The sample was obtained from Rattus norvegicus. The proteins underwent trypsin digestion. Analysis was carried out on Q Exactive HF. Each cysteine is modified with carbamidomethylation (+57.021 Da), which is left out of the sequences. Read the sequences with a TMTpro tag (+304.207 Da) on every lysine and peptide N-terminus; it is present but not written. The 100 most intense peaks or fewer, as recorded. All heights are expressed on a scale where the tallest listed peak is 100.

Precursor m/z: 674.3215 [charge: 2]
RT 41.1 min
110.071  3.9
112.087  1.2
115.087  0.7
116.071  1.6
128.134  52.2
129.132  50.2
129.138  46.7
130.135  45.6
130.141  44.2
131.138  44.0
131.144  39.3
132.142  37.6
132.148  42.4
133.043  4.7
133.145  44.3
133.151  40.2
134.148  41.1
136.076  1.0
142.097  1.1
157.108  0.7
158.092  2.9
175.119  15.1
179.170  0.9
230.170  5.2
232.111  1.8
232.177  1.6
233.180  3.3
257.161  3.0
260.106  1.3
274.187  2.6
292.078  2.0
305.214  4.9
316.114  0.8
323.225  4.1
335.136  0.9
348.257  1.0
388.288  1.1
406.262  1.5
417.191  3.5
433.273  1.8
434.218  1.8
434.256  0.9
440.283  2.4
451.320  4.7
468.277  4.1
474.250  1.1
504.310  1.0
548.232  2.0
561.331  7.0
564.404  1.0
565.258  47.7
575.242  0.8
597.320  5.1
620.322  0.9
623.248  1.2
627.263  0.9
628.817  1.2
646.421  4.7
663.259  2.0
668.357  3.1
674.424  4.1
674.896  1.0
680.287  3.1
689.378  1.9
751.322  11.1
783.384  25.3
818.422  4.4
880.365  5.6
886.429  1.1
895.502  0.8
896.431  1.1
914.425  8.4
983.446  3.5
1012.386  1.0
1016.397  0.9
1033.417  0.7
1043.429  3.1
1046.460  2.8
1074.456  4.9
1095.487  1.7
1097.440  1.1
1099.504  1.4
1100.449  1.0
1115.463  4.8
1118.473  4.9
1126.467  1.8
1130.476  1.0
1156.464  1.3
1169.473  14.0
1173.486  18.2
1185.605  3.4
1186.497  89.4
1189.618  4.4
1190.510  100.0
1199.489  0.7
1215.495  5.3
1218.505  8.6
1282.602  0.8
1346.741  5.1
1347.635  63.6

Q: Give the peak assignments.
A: 112.087 imm R-NH3, 128.134 reporter ion, 129.132 reporter ion, 129.138 reporter ion, 130.135 reporter ion, 130.141 reporter ion, 131.138 reporter ion, 131.144 reporter ion, 132.142 reporter ion, 132.148 reporter ion, 133.043 imm C(cam), 133.145 reporter ion, 133.151 reporter ion, 134.148 reporter ion, 136.076 imm Y, 157.108 y1-H2O, 158.092 y1-NH3, 175.119 y1, 257.161 y2-NH3, 274.187 y2, 305.214 intact tag, 316.114 internal EAD, 417.191 y3-NH3, 434.218 y3, 440.283 a1, 468.277 b1, 548.232 y4-NH3, 565.258 y4, 597.320 b2, 663.259 y5-NH3, 668.357 b3, 680.287 y5, 751.322 y6, 783.384 b4, 880.365 y7, 886.429 a5, 914.425 b5, 1046.460 a6, 1074.456 b6, 1347.635 parent

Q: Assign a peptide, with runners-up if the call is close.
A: YEADMCVR
Confidence: 0.99